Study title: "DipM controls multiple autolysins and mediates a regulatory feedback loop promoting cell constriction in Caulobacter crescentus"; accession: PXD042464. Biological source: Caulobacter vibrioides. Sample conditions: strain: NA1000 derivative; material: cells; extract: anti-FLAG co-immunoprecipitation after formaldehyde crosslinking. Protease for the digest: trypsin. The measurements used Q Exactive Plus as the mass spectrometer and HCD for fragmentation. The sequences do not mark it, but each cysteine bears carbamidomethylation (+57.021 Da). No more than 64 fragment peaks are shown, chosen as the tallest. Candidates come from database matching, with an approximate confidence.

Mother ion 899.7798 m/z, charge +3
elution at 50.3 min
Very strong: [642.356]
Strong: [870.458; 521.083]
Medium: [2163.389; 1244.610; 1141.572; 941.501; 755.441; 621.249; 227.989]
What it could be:
- YLKPEDAPPDLTDTEAADLPADLAR (0.60)
- something unlisted (0.40)
Fragment ions: 642.36: y6, 870.46: y8, 941.50: y9, 755.44: y7, 1141.57: y11